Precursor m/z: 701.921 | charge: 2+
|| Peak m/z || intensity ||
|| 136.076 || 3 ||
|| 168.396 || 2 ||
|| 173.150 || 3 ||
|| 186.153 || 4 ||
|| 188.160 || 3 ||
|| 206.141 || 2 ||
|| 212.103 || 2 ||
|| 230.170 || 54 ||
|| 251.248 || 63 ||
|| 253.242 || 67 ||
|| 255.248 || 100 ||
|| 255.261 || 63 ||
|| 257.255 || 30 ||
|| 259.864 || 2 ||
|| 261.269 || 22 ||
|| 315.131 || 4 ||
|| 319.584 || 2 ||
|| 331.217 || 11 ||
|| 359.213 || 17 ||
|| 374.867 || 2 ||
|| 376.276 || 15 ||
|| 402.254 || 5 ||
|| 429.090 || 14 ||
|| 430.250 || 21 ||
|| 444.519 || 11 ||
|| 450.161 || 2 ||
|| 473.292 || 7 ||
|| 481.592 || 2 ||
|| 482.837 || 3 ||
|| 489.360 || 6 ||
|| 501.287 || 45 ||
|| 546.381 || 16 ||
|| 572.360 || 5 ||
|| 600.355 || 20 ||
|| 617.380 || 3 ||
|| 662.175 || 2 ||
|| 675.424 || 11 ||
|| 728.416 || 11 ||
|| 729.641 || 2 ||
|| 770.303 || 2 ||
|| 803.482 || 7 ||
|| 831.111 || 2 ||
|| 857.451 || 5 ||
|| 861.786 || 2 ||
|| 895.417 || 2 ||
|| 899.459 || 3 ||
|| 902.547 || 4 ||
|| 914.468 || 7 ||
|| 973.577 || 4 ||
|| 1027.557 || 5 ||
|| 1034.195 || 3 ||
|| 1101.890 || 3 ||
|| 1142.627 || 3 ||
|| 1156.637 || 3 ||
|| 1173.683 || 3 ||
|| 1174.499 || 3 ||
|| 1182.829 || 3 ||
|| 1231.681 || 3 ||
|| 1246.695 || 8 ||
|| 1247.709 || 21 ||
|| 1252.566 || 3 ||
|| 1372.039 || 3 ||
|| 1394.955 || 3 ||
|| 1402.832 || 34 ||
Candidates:
* [TMT6plex]-EAAVQEGLK[TMT6plex] (99%)
Modified residues: a TMT 6/10/11-plex tag on the N-terminus and a TMT 6/10/11-plex tag on K9
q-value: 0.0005
Source protein: Formimidoyltransferase-cyclodeaminase (A0A3Q2GP33)
Assignments: [(230.170, "intact tag"), (501.287, "b3+"), (1402.832, "precursor+"), (430.250, "b2+"), (600.355, "b4+"), (359.213, "b1+"), (546.381, "y3+"), (376.276, "y1+"), (675.424, "y4+"), (728.416, "b5+"), (331.217, "a1+"), (473.292, "a3+"), (803.482, "y5+"), (489.360, "y2+"), (857.451, "b6+"), (1027.557, "b8+"), (402.254, "a2+"), (572.360, "a4+"), (902.547, "y6+"), (315.131, "int QEG")]

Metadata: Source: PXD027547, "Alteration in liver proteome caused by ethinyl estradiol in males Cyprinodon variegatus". The sample was sourced from Cyprinodon variegatus. Sample conditions: run type: fraction series; material: liver; sex: male; TMT mix: 5 ethinyl estradiol 100 ng/L pools and 5 solvent control (DMSO) pools; time: 7 days exposure. The enzyme used for digestion was trypsin. Recorded on LTQ Orbitrap Elite.